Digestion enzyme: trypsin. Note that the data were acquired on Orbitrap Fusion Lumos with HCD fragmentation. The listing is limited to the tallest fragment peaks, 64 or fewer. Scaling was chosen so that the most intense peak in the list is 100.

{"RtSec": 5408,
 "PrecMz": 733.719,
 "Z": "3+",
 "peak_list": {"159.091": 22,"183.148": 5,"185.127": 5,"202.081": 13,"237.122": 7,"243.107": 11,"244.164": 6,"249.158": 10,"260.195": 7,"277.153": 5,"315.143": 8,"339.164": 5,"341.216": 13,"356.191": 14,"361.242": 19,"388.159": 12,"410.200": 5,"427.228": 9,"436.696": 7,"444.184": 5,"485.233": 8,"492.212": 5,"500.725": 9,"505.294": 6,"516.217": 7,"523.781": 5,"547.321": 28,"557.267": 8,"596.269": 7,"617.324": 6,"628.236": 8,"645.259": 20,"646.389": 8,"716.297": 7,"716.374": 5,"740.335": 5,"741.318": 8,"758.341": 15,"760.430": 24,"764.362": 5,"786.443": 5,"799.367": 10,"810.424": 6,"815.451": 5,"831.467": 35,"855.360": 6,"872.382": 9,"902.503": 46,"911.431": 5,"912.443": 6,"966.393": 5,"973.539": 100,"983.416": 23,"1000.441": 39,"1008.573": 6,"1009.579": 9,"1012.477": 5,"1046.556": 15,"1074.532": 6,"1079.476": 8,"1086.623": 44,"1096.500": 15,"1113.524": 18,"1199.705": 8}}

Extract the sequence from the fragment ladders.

The precursor appears at m/z 733.719 with charge 3+; its neutral mass is 2198.135 Da.

With water plus a proton (19.018) as the starting point, the y ladder from the C-terminus reads:
y2 260.195: +241.177 = perhaps K + L/I (order unknown)
y3 361.242: +101.047 = T
y4 547.321: +186.079 = W
y5 646.389: +99.068 = V
y6 760.430: +114.041 = N
y7 831.467: +71.037 = A
y8 902.503: +71.036 = A
y9 973.539: +71.036 = A
y10 1086.623: +113.084 = L/I
y11 1199.705: +113.082 = L/I
What remains between the final y ion and the whole peptide (MH+)? 999.44 = a gap of unknown composition

The b series goes from the N-terminus, and its starting value is a proton (1.007):
b2 202.081: +201.074 = perhaps N + S (order unknown)
b3 388.159: +186.078 = W
b4 516.217: +128.058 = Q
b5 645.259: +129.042 = E
b6 758.341: +113.082 = L/I
b7 872.382: +114.041 = N
b8 1000.441: +128.059 = Q
b9 1113.524: +113.083 = L/I

That gives [gap 201.074]WQELNQLLAAANVWT[gap 241.177]; these steps do not settle the rest. L = Leu or Ile.

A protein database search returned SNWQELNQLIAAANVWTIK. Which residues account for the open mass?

The gap of 201.074 is SN, calculated 201.075.
The gap of 241.177 is IK, calculated 241.179.
The whole peptide comes to 2198.148 Da, against 2198.135 measured.

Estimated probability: 99%
Assignments:
m/z 159.091: immonium W
m/z 185.127: internal-IA
m/z 202.081: b2
m/z 243.107: internal-NQ
m/z 260.195: y2
m/z 315.143: internal-WQ
m/z 356.191: internal-LNQ
m/z 361.242: y3
m/z 388.159: b3
m/z 444.184: internal-WQE
m/z 485.233: internal-QELN
m/z 516.217: b4
m/z 547.321: y4
m/z 557.267: internal-WQEL
m/z 628.236: b5-NH3
m/z 645.259: b5
m/z 646.389: y5
m/z 740.335: b6-H2O
m/z 741.318: b6-NH3
m/z 758.341: b6
m/z 760.430: y6
m/z 831.467: y7
m/z 855.360: b7-NH3
m/z 872.382: b7
m/z 902.503: y8
m/z 973.539: y9
m/z 983.416: b8-NH3
m/z 1000.441: b8
m/z 1086.623: y10
m/z 1096.500: b9-NH3
m/z 1113.524: b9
m/z 1199.705: y11